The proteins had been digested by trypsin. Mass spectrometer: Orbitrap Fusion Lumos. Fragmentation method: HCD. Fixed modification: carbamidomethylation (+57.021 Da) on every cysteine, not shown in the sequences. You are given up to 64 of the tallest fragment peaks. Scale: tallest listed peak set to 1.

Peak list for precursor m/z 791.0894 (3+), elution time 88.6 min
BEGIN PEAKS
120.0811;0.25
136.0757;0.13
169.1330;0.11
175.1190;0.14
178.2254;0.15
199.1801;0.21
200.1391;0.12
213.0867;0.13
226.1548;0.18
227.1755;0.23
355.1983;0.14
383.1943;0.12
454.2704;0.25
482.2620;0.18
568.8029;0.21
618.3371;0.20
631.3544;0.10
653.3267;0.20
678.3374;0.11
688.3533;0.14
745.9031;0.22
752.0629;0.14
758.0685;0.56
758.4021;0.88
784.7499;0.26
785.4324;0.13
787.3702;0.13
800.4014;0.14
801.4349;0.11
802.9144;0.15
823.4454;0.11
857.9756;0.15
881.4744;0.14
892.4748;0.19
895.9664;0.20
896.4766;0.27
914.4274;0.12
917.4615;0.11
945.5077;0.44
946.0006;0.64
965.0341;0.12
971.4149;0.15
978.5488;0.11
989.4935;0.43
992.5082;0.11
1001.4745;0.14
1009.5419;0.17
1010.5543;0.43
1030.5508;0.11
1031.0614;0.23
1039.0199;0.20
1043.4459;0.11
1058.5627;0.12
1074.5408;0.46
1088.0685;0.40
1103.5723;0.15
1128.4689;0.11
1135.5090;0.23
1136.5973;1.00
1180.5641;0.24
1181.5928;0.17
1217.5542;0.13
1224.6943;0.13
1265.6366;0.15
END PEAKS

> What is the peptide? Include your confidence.
VPDGIVSVNPKEPFTISVWMR
ID confidence: 0.99

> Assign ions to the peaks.
175.12 (y1), 678.34 (y5), 892.47 (y7), 1136.60 (y9), 568.80 (y9^2), 1265.64 (y10), 745.90 (y12^2), 802.91 (y13^2), 895.97 (y15^2), 945.51 (y16^2), 1030.55 (y18^2), 1088.07 (y19^2), 758.07 (y20^3), 482.26 (b5), 881.47 (b9), 618.34 (b12^2), 688.35 (y11-H2O^2), 169.13 (a2), 454.27 (a5), 355.20 (PKE internal), 383.19 (PDGI internal), 120.08 (imm F), 758.40 (y20^3 13C), 1031.06 (y18^2 13C)